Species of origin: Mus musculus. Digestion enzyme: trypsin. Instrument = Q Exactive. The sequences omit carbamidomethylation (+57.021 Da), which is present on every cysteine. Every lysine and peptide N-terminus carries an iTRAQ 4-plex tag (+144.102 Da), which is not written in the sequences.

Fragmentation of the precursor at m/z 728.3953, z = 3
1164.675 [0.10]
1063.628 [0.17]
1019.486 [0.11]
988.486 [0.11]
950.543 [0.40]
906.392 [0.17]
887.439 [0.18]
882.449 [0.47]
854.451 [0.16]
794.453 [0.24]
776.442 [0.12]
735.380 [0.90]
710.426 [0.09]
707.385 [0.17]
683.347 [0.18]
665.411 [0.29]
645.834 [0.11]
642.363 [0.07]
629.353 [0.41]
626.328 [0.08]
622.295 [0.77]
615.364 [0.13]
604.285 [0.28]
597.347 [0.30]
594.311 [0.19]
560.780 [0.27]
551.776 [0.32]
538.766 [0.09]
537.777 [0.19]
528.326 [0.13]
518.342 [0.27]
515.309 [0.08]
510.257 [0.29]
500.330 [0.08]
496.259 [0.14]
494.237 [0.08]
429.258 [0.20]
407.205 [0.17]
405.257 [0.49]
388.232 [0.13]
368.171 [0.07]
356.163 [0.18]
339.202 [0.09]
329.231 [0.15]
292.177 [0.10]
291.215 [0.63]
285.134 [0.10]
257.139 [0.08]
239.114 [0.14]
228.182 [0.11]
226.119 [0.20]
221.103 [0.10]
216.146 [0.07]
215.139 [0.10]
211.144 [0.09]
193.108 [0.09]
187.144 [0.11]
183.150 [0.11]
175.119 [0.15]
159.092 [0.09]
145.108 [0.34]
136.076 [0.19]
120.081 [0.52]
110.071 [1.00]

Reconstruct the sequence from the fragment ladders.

The precursor has m/z 728.3953 and charge 3+, which gives a neutral mass of 2182.164 Da.

y series from the C-terminal end, starting value H2O + H+ (19.018):
y1 291.215: +272.197 = K(+144.10)
y2 405.257: +114.042 = N
y3 518.342: +113.085 = L/I
y4 665.411: +147.069 = F
y5 794.453: +129.042 = E
y? 950.543: +156.090 = possibly R, or G + V (order not shown)
y? 1063.628: +113.085 = L/I
y? 1164.675: +101.047 = T
Spacing between the final y ion and MH+: 1018.50 = unidentified residues

b series, read from the N-terminus, starting from a proton (1.007):
b1 292.177: +291.170 = F with the terminal +144.10
b2 407.205: +115.028 = D
b3 494.237: +87.032 = S
b4 622.295: +128.058 = Q
b5 735.380: +113.085 = L/I
b6 882.449: +147.069 = F

The complement of y 1164.675 lies 137.05 from b 882.449: H

Putting the steps together: FDSQLFHTL[156.090]EFLNK. This is not a full sequence. L is written for L/I.

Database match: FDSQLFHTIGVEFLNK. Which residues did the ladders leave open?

156.090 Da is GV, whose residues add up to 156.090.
Total: 2182.167 Da calculated, 2182.164 Da from the precursor.

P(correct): 99%
Identified fragments:
* 291.215 = y1
* 405.257 = y2
* 518.342 = y3
* 665.411 = y4
* 794.453 = y5
* 950.543 = y7
* 1063.628 = y8
* 1164.675 = y9
* 292.177 = b1
* 407.205 = b2
* 494.237 = b3
* 622.295 = b4
* 735.380 = b5
* 882.449 = b6
* 510.257 = b7²⁺
* 560.780 = b8²⁺
* 645.834 = b10²⁺
* 388.232 = y2-NH3
* 500.330 = y3-H2O
* 776.442 = y5-H2O
* 642.363 = y10-H2O²⁺
* 604.285 = b4-H2O
* 551.776 = b8-H2O²⁺
* 707.385 = a5
* 854.451 = a6
* 187.144 = internal TI-CO
* 215.139 = internal TI
* 221.103 = internal HT-H2O
* 239.114 = internal HT
* 257.139 = internal FH-CO
* 285.134 = internal FH
* 110.071 = immonium H
* 120.081 = immonium F
* 145.108 = intact tag